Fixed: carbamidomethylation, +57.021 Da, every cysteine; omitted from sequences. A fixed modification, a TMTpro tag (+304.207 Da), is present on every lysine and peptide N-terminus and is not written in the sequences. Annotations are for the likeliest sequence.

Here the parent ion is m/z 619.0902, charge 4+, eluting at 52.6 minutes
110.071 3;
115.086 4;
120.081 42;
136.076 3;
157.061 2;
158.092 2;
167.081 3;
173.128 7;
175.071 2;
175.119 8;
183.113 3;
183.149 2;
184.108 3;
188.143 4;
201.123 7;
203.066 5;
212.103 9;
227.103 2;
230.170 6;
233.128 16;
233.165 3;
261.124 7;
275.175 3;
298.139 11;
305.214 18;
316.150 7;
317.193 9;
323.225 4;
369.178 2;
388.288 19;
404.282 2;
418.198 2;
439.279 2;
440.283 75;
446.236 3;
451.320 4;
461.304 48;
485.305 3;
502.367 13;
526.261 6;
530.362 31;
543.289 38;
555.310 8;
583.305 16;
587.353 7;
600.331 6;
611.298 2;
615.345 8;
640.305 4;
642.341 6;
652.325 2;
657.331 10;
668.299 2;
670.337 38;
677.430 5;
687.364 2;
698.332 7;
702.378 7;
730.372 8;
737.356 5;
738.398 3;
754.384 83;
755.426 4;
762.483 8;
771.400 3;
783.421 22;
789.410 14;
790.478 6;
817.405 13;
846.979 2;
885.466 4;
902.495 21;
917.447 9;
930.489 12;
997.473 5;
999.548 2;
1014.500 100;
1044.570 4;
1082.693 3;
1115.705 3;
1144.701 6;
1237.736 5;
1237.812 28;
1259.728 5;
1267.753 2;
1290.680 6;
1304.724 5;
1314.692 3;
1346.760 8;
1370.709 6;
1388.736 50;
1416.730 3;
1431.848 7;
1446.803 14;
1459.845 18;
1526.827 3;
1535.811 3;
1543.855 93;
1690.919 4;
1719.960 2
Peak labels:
y1: 175.12
y3: 317.19
y4: 446.24
y5: 543.29
y6: 657.33
y7: 754.38
y8: 917.45
y9: 1014.50
y10: 1446.80
y11: 1543.86
y12: 1690.92
b4: 783.42
b5: 930.49
b7: 1459.85
b9: 1719.96
y1-NH3: 158.09
y5-NH3: 526.26
y6-NH3: 640.31
y7-NH3: 737.36
y9-NH3: 997.47
y11-NH3: 1526.83
a4: 755.43
a5: 902.50
a7: 1431.85
int(SD-CO): 175.07
int(PN-CO): 184.11
int(SD): 203.07
int(PN): 212.10
int(PE): 227.10
int(PY-CO): 233.13
int(PY): 261.12
int(PEA): 298.14
int(PEAA): 369.18
int(PK-CO): 502.37
int(PK): 530.36
int(FPK): 677.43
int(PKPY): 790.48
F immonium: 120.08
Y immonium: 136.08
intact tag: 305.21
Putative IDs:
1. LSDYFPKPYPNPEAAR - 99%
PTMs: only the fixed ones
Calculated monoisotopic mass: 2472.3298 Da
Share of listed intensity explained: 56%
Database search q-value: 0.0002

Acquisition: The sample was taken from Rattus norvegicus. Proteins were digested with trypsin. The data come from Q Exactive HF.